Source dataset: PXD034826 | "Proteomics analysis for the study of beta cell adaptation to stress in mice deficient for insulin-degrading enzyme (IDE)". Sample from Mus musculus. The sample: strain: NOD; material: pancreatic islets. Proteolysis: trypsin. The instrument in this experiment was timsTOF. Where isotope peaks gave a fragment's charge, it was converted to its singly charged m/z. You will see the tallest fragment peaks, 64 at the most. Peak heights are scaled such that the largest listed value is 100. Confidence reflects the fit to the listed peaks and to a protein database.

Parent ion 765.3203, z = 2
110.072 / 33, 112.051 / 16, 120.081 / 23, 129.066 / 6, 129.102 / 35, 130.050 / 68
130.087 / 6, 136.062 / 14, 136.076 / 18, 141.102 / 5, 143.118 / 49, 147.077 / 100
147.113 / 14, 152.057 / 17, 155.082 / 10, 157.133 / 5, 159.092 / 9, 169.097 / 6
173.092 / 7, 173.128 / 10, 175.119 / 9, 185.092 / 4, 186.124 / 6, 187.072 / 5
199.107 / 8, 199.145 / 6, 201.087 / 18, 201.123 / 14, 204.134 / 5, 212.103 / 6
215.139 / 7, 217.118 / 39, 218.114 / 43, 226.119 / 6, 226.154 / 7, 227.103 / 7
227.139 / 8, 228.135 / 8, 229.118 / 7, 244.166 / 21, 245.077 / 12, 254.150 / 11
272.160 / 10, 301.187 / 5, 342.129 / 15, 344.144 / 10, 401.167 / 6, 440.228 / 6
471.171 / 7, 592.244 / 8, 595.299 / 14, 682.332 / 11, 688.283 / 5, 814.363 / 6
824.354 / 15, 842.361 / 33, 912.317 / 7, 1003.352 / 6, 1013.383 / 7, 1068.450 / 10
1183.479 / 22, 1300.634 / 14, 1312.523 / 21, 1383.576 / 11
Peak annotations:
147.077: y1 +Q
218.114: y2 +A
688.283: y6
272.160: b2 +[+57.0215]-LT
595.299: b4 +WH
682.332: b5 +S
842.361: b6 +C[+57.0215]
1068.450: b8 +PE
1183.479: b9 +D
592.244: b9(2+)
1312.523: b10 +E
1383.576: b11 +A
129.066: y1-H2O
130.050: y1-NH3
201.087: y2-NH3
254.150: b2-H2O
440.228: b3-H2O
824.354: b6-H2O
143.118: a1
244.166: a2
814.363: a6
199.107: internal PE-CO
227.103: internal PE
245.077: internal ED
342.129: internal PED
471.171: internal PEDE
110.072: immonium H
159.092: immonium W
Potential peptides: {"[+57.0215]-LTWHSC[+57.0215]PEDEAQ": "65%"}